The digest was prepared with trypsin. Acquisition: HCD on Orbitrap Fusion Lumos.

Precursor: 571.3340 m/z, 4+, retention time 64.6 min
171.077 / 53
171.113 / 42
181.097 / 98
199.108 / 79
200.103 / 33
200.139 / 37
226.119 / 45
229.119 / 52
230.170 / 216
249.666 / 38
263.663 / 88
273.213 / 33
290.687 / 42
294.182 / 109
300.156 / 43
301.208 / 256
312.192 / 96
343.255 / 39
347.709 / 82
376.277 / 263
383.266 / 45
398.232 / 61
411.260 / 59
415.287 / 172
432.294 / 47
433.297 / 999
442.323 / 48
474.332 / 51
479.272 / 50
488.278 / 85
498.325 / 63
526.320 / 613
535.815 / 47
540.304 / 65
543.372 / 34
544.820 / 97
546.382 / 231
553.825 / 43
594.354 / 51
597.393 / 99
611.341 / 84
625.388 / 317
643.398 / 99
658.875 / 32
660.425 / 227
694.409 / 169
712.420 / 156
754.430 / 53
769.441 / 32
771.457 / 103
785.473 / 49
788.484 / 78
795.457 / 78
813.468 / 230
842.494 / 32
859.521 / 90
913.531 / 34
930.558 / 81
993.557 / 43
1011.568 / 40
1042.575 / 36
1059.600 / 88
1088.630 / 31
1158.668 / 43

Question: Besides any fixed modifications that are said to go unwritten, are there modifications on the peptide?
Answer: Yes, record a TMT 6/10/11-plex tag on the N-terminus and a TMT 6/10/11-plex tag on K18.

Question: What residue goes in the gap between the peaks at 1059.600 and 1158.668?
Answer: Subtraction gives 99.068, which matches the residue mass of valine (V) (99.068).

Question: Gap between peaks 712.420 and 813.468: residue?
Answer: The gap is 101.048, which matches threonine (T), residue mass 101.048.

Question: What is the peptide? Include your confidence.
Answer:
1) (+229.16)-APQVSTPTLVEAAQNLGK(+229.16) (very strong)

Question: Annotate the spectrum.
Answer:
171.113	int. LG
181.097	int. TP-H2O
199.108	int. TP
200.103	int. AQ
226.119	int. PQ
229.119	int. VE
230.170	cleaved tag
273.213	a1
294.182	int. PTL-H2O
300.156	int. TPT
301.208	b1
312.192	int. PTL
376.277	y1
411.260	int. PTLV
415.287	y2-H2O
433.297	y2
498.325	a3
526.320	b3
540.304	int. PTLVE
546.382	y3
597.393	a4
611.341	int. PTLVEA
625.388	b4
643.398	y4-NH3
660.425	y4
694.409	b5-H2O
712.420	b5
771.457	y5-NH3
785.473	a6
788.484	y5
795.457	b6-H2O
813.468	b6
842.494	y6-NH3
859.521	y6
913.531	y7-NH3
930.558	y7
993.557	b8-H2O
1011.568	b8
1042.575	y8-NH3
1059.600	y8
1158.668	y9